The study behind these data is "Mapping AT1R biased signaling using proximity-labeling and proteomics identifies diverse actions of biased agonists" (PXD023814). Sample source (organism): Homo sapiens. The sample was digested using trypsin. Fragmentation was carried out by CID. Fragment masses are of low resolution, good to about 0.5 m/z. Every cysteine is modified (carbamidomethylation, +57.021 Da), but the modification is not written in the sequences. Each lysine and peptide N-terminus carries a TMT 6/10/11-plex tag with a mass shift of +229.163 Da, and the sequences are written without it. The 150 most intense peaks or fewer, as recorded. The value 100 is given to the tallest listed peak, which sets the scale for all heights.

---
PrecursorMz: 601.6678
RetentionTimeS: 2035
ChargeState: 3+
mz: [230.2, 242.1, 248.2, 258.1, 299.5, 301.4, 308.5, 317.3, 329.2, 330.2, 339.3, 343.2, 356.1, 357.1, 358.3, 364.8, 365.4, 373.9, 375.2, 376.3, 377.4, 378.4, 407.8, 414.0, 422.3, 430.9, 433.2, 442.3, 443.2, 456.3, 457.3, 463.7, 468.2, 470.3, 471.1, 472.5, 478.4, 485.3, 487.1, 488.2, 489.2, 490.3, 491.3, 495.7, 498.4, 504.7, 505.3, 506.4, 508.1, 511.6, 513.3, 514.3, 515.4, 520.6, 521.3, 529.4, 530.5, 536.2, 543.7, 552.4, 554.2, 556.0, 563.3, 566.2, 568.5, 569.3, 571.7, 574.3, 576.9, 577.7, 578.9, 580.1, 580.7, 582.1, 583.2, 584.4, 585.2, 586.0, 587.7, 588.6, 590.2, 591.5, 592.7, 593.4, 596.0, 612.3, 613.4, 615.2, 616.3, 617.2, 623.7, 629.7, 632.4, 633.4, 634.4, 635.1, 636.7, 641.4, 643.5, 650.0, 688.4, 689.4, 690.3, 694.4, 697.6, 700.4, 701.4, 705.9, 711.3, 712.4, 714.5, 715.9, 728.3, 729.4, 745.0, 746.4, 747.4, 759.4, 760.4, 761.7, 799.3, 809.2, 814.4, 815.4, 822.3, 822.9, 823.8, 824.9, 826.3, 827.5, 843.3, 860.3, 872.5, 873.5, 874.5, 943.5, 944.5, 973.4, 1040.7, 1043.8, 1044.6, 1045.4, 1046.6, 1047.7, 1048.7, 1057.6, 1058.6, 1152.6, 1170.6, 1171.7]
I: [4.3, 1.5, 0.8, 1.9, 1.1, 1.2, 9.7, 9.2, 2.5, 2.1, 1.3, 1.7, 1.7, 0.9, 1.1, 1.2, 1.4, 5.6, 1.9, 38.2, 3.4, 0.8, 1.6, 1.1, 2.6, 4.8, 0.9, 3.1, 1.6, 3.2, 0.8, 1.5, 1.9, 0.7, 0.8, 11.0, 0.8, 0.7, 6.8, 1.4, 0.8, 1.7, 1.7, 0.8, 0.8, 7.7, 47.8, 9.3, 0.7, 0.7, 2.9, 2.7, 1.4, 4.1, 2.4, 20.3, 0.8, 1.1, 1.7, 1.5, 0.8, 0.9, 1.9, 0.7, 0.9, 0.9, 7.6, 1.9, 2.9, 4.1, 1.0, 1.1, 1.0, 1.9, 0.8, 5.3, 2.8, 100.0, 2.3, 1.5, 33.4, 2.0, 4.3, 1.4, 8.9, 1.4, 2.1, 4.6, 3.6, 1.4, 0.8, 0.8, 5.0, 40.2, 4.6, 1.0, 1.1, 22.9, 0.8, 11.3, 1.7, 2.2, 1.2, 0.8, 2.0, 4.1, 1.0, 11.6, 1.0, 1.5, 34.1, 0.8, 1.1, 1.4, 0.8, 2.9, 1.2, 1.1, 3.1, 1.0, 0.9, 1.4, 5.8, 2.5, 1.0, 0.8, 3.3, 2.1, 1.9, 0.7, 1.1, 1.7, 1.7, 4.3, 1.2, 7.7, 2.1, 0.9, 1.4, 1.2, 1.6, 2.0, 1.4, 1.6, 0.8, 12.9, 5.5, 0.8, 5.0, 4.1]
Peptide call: LLDENENLQEK
Confidence: near certain
Mods: only the fixed ones | Chemical formula: C72[13C]8H133N17[15N]2O27 | Calculated monoisotopic mass: 1801.9827 Da | Matched intensity: 60% | Backbone bonds with an ion: 8 of 10 | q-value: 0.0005 | Source protein: Phosphoprotein associated with glycosphingolipid-enriched microdomains 1 (PAG1, Q9NWQ8) | Protein positions: 264-274 | Neutral mass: 1801.982 Da
Explained peaks:
ion	m/z
y3 2+	317.3
y4 2+	373.9
y1	376.3
y1 M+1	377.4
y5 2+	430.9
b2	456.3
b2 M+1	457.3
b6 2+	472.5
y2	505.3
y2 M+1	506.4
b7 2+	529.4
b8 2+	586.0
p-H2O 3+	596.0
y3	633.4
y3 M+1	634.4
b9 2+	650.0
b4	700.4
b4 M+1	701.4
b10-H2O 2+ or b10-NH3 2+	705.9
b10 2+	714.5
y4	746.4
y4 M+1	747.4
b5	814.4
b5 M+1	815.4
b6	943.5
b6 M+1	944.5
b7	1057.6
b7 M+1	1058.6
b8	1170.6
b8 M+1	1171.7